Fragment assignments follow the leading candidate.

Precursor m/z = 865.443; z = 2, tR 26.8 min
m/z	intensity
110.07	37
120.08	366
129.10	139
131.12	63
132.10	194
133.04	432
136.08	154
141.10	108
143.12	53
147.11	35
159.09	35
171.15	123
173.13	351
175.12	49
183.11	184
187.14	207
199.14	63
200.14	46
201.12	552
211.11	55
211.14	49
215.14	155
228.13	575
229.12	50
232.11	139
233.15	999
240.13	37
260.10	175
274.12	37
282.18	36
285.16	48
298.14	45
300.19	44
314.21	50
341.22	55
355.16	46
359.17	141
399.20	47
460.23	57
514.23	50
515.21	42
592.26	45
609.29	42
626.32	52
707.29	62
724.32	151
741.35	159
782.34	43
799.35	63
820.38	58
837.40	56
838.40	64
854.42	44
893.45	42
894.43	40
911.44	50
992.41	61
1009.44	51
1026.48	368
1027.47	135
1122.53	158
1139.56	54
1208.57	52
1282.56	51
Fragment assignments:
132.10: y1 +L
233.15: y2 +T
228.13: b2 +LN
341.22: b3 +L
626.32: b6 +GNN
741.35: b7 +D
854.42: b8 +L
911.44: b9 +G
1026.48: b10 +D
1139.56: b11 +L
215.14: y2-H2O
314.21: y3-H2O
211.11: b2-NH3
609.29: b6-NH3
724.32: b7-NH3
837.40: b8-NH3
893.45: b9-H2O
894.43: b9-NH3
1009.44: b10-NH3
1122.53: b11-NH3
1282.56: b12-NH3
200.14: a2
171.15: int VV-CO
173.13: int VT-CO
183.11: int VT-H2O
199.14: int VV
201.12: int VT
229.12: int DL
232.11: int C[Carbamidomethyl]V-CO
260.10: int C[Carbamidomethyl]V
274.12: int LC[Carbamidomethyl]
282.18: int VVT-H2O
285.16: int NLG
300.19: int VVT
359.17: int C[Carbamidomethyl]VV
399.20: int NLGN
133.04: imm(C(cam))
Leading candidate: LNLGNNDLGDLC[Carbamidomethyl]VVTL
How sure: almost certain
PTMs: carbamidomethylation on C12; Formula: C73H124N20O26S; Backbone bonds with an ion: 10 of 15; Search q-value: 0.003; Protein match: NACHT, LRR and PYD domains-containing protein 3 (Nlrp3, Q8R4B8); Location: 971-986; Taxon: Mus musculus; Observed mass: 1728.871 Da

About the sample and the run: Source species: Mus musculus. Digestion protease: trypsin. Fragmentation: HCD; instrument: Q Exactive HF.